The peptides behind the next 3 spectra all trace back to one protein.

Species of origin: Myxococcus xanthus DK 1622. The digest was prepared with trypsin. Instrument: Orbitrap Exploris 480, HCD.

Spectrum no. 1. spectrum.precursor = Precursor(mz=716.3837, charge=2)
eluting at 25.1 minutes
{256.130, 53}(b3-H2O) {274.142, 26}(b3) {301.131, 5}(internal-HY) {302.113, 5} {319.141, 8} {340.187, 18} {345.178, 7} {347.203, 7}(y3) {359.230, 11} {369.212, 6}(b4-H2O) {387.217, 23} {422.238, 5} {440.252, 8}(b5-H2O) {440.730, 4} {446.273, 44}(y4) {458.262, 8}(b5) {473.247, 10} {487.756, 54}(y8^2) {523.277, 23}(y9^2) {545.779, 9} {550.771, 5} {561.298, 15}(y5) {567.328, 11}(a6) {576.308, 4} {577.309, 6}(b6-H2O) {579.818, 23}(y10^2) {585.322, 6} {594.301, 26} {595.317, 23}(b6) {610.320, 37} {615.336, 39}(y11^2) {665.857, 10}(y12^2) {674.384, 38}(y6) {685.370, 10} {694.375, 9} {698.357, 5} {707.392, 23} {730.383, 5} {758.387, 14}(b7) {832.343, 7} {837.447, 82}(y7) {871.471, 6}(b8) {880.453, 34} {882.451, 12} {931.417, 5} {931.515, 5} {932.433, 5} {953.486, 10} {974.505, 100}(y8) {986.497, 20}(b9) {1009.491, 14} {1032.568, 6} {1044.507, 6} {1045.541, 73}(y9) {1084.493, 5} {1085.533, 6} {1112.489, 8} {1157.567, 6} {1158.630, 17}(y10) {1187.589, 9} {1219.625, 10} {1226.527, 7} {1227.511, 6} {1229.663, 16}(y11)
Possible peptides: {"TTALAHYLDVATR": "99%"}

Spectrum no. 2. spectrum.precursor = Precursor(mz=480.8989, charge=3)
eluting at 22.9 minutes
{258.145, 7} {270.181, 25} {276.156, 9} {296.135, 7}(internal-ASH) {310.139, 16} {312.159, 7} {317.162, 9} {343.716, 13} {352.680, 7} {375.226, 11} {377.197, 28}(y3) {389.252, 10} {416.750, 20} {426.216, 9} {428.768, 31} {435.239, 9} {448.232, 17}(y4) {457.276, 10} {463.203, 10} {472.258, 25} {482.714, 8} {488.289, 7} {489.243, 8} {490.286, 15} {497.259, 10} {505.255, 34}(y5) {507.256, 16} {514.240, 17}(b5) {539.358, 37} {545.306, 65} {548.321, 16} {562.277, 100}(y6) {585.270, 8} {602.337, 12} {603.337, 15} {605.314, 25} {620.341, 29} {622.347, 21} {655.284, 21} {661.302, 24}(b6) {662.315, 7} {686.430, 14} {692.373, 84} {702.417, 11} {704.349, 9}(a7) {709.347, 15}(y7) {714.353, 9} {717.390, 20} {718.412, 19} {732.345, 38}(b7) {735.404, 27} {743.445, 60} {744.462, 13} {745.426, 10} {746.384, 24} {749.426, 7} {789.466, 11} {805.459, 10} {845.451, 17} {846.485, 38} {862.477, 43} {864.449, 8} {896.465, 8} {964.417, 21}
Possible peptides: {"FASHAFAFGGAMAR": "99%"}

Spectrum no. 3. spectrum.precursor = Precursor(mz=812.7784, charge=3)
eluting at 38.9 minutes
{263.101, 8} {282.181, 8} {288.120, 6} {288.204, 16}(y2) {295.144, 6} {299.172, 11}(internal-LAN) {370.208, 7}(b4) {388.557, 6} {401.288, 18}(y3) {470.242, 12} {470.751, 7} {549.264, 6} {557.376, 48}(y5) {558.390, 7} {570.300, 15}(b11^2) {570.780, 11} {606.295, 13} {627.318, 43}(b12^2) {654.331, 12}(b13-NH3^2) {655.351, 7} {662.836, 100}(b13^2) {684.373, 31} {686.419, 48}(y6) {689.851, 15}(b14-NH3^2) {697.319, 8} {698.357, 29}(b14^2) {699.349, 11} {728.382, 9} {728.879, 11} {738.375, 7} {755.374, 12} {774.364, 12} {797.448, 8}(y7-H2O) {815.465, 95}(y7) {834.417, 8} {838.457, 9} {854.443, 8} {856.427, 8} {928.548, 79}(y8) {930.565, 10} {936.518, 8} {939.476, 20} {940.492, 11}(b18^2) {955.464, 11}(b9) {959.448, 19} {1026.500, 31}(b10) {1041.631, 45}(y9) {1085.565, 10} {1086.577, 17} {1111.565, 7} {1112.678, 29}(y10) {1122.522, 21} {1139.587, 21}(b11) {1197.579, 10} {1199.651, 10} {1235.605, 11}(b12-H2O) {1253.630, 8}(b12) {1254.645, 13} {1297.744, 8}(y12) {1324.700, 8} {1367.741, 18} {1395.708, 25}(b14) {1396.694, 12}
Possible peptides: {"ALANEHAFTALNAALLEEGVLLR": "99%"}

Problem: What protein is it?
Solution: FeS assembly protein SufD (sufD, Q1DD58).

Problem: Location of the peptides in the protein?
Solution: TTALAHYLDVATR (2-14), ALANEHAFTALNAALLEEGVLLR (137-159), FASHAFAFGGAMAR (259-272).

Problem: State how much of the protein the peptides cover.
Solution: 50 of the 446 residues, or 11%.